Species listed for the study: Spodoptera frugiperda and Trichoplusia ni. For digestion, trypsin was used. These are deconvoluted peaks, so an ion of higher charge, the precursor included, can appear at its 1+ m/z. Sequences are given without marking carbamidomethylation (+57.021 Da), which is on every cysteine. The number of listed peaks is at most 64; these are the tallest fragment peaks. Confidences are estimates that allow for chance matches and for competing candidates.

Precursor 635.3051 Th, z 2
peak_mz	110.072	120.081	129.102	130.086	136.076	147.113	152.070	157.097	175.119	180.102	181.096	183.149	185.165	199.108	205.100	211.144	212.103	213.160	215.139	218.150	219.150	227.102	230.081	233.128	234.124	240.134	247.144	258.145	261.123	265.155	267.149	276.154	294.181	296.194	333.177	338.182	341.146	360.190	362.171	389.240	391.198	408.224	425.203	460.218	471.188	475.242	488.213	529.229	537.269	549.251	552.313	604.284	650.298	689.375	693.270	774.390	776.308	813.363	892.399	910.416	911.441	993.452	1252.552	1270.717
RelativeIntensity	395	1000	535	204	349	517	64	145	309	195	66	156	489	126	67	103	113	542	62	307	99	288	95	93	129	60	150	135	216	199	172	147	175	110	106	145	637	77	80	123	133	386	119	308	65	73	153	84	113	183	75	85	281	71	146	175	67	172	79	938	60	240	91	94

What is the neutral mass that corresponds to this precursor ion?
Applying (m/z − 1.00728) × 2 yields 1268.596 Da.

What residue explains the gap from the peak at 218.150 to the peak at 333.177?
Observed difference: 115.027. Matching residue: aspartate (D). Residue mass: 115.027.

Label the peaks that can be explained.
- 129.102: y1-H2O
- 130.086: y1-NH3
- 136.076: imm(Y)
- 147.113: y1
- 185.165: a2
- 213.160: b2
- 218.150: y2
- 296.194: b3-CH4SO
- 333.177: y3
- 362.171: int. PYT
- 529.229: y9++
- 549.251: y5
- 650.298: y6
- 693.270: int. PYTSED
- 813.363: y7
- 892.399: y8-H2O
- 910.416: y8
- 993.452: y9-CH4SO

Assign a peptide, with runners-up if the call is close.
VLM(ox)PYTSEDAK (prob. 0.99)

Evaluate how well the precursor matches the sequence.
The calculated value is m/z 635.3052, and the resulting error is -0.2 ppm.

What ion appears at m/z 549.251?
The peak at m/z 549.251 is y5: the last 5 residues (SEDAK), charge 1+.

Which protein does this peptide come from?
Pyruvate dehydrogenase E1 component subunit beta (SFRICE_029404, A0A2H1V0P1, Spodoptera frugiperda), residues 174 to 184 (other genes whose proteins hold it: 1).

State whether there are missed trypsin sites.
None were missed.